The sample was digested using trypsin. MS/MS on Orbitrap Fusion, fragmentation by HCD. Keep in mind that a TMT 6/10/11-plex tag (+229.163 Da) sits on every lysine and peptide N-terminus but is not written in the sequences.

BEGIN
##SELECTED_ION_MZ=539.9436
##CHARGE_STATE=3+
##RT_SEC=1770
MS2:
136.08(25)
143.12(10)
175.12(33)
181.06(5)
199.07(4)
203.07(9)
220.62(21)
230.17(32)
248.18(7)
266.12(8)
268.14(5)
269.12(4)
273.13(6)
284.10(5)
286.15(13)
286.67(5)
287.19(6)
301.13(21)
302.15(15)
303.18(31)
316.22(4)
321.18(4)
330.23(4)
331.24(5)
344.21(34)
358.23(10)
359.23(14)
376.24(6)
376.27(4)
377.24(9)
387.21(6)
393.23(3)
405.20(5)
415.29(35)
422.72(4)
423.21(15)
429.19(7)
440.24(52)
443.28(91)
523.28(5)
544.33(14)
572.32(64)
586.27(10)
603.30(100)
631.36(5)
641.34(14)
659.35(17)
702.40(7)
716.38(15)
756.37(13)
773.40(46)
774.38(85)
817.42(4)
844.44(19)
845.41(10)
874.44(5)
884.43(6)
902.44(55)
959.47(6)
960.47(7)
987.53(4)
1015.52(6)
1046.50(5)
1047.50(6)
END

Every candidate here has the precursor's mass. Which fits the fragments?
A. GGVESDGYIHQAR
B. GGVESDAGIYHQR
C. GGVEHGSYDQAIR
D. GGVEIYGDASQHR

B

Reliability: confident, 99%
Peak assignments: {"Y immonium": 136.08, "y1": 175.12, "internal SD": 203.07, "y3 2+": 220.62, "cleaved tag": 230.17, "internal HQ": 266.12, "internal YH-CO": 273.13, "y2-NH3": 286.15, "b1": 287.19, "internal YH": 301.13, "y4 2+": 302.15, "y2": 303.18, "a2": 316.22, "b2": 344.21, "y6 2+": 387.21, "a3": 415.29, "y7 2+": 422.72, "y3-NH3": 423.21, "internal YHQ": 429.19, "y3": 440.24, "b3": 443.28, "a4": 544.33, "b4": 572.32, "y4-NH3": 586.27, "y4": 603.30, "a5": 631.36, "b5-H2O": 641.34, "b5": 659.35, "y5": 716.38, "b6-H2O": 756.37, "y6": 773.40, "b6": 774.38, "a7": 817.42, "y7": 844.44, "b7": 845.41, "a8": 874.44, "b8-H2O": 884.43, "b8": 902.44, "y8": 959.47, "a9": 987.53, "b9": 1015.52, "y9": 1046.50, "y9 iso1": 1047.50}